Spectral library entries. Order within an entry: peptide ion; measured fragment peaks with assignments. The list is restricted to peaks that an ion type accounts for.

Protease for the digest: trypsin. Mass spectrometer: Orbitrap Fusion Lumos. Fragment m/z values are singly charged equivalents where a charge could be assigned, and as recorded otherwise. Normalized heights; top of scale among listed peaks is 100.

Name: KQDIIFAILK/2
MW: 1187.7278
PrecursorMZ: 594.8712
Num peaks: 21
120.080 2 immonium F
129.102 20 y1-18
130.086 3 y1-17
147.113 8 y1
239.150 2 b2-18
240.133 3 b2-17
257.160 1 b2
260.196 8 y2
372.186 2 b3
408.734 2 b7^2
591.387 4 y5
704.471 5 y6
745.421 2 b6
816.463 12 b7
817.552 5 y7
929.547 16 b8
932.581 19 y8
1042.627 3 b9
1043.612 5 y9-17
1060.639 22 y9
1188.734 100 precursor
Chance of being right: 99%

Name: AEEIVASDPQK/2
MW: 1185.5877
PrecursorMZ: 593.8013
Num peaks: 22
129.102 3 y1-18
147.113 3 y1
173.092 18 a2
201.087 46 b2
215.138 6 internal-EI-28
243.133 5 internal-EI
259.092 1 internal-EE
302.135 1 a3
312.119 1 b3-18
330.129 51 b3
355.195 1 y3-17
372.697 1 y7^2
413.239 2 internal-EIVA
415.219 6 a4
443.212 10 b4
470.224 1 y4-17
487.251 5 y4
574.281 19 y5
645.320 64 y6
744.388 100 y7
857.470 35 y8
986.514 39 y9
Chance of being right: 99%

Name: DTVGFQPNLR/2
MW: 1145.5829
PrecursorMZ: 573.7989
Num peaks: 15
120.081 14 immonium F
175.119 7 y1
205.097 2 internal-GF
228.133 2 internal-NL
276.134 2 internal-FQ
298.139 10 b3-18
316.150 3 b3
373.171 9 b4
499.299 56 y4
520.241 2 b5
610.331 4 y5-17
627.357 29 y5
774.424 31 y6
814.422 4 y7-17
831.446 100 y7
Chance of being right: 99%